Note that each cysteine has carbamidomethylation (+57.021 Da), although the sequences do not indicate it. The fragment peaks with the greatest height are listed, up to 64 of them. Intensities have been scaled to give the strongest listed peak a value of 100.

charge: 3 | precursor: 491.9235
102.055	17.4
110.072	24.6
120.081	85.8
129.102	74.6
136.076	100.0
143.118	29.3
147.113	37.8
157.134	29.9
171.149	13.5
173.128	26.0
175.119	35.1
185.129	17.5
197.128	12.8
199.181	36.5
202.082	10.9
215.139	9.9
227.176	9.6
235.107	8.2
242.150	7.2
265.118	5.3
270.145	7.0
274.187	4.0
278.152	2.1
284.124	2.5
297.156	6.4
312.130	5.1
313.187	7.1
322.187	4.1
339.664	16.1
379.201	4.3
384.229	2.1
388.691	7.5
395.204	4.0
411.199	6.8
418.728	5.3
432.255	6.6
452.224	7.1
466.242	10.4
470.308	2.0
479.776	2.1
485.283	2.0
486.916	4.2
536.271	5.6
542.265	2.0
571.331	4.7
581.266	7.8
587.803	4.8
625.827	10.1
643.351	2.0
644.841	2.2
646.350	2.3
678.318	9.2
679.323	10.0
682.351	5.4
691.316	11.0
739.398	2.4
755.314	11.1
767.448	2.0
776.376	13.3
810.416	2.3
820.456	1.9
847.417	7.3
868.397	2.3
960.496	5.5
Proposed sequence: NSIAQIAPHYTMK (high)
Modifications: none; Monoisotopic mass: 1472.7446 Da; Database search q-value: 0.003
Matched peaks: imm(H) 110.072, y1-H2O 129.102, imm(Y) 136.076, y1 147.113, b2 202.082, y2 278.152, b3-H2O 297.156, int IAQ 313.187, y3 379.201, y6^2+ 388.691, y9-NH3^2+ 536.271, y4 542.265, y5 679.323, y6 776.376, y7 847.417, y8 960.496

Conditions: The protease used was trypsin. The peptides were measured on Q Exactive HF.